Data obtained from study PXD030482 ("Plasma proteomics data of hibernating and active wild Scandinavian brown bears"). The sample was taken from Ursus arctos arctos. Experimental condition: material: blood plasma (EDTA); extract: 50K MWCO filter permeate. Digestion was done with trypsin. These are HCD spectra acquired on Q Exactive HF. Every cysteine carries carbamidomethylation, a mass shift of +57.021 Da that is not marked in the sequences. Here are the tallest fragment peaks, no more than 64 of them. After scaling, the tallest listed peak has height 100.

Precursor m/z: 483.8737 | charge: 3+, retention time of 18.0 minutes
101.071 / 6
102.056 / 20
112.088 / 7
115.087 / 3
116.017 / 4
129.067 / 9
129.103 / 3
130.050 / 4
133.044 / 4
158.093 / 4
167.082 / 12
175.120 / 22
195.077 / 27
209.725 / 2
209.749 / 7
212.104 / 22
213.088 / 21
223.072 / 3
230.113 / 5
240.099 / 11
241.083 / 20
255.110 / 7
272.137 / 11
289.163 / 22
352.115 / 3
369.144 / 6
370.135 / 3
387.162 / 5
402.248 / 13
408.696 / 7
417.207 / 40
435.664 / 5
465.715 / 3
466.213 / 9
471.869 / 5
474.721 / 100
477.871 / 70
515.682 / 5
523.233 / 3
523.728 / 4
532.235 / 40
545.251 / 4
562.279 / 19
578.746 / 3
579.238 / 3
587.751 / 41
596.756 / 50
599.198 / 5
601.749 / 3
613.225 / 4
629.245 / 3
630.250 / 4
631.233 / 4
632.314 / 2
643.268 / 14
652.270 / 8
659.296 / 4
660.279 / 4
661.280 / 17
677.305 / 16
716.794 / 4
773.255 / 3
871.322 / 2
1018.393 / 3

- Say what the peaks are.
  175.12 y1 +R, 289.16 y2 +N, 402.25 y3 +I, 562.28 y4 +C, 677.31 y5 +D, 417.21 y6++ +R, 474.72 y7++ +D, 532.24 y8++ +D, 596.76 y9++ +E, 661.28 y10++ +E, 387.16 b6++, 158.09 y1-NH3, 272.14 y2-NH3, 545.25 y4-NH3, 659.30 y5-H2O, 660.28 y5-NH3, 408.70 y6-NH3++, 465.72 y7-H2O++, 466.21 y7-NH3++, 523.23 y8-H2O++, 587.75 y9-H2O++, 652.27 y10-H2O++, 240.10 b2-H2O, 241.08 b2-NH3, 369.14 b3-H2O, 599.20 b5-H2O, 435.66 b7-H2O++, 515.68 b8-H2O++, 629.25 b10-H2O++, 101.07 a1, 230.11 a2, 477.87 p-H2O+++, 102.06 Imm-E, 112.09 Imm-R-NH3, 133.04 Imm-C(cam)

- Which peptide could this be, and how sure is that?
  1. QEEDDRDCINR - secure

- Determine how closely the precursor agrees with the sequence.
  The theoretical m/z is 483.8723, which gives an error of +2.9 ppm.

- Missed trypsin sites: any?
  The number of missed sites is 1: after R6.

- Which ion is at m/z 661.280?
  m/z 661.280, ion y10++, the last 10 residues (EEDDRDCINR), charge 2+.